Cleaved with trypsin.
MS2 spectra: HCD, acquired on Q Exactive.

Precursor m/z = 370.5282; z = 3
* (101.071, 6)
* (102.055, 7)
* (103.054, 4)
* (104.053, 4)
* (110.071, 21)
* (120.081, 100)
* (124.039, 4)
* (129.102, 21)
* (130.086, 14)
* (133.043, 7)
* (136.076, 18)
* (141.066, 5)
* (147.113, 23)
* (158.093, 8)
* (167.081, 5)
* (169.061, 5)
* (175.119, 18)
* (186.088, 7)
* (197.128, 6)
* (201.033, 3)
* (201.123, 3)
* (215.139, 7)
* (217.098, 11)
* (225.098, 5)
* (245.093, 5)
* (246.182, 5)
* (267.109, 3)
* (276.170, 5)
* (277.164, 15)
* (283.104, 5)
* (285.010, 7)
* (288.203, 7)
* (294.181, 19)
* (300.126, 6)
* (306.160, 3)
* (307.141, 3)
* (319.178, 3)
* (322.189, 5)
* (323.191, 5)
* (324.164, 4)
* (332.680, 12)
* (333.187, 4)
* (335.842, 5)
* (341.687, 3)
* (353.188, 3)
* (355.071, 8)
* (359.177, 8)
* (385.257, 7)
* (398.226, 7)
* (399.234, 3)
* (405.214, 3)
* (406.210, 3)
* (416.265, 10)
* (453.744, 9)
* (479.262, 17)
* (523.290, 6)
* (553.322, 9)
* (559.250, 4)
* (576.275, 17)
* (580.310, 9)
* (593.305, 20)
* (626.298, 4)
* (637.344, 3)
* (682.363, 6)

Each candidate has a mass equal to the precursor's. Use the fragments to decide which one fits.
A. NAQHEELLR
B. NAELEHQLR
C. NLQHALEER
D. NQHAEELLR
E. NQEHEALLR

Answer: B, NAELEHQLR. Looking at matched b and y ions, we get 3 for A, 9 for B, 1 for C, 2 for D and 2 for E.

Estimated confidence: near certain, 99%
Explained peaks:
* 101.07 = imm Q
* 102.06 = imm E
* 110.07 = imm H
* 158.09 = a2
* 169.06 = b2-NH3
* 175.12 = y1
* 186.09 = b2
* 277.16 = y4++
* 288.20 = y2
* 332.68 = y5-H2O++
* 341.69 = y5++
* 398.23 = y6++
* 399.23 = y3-NH3
* 416.27 = y3
* 453.74 = y7-H2O++
* 553.32 = y4
* 682.36 = y5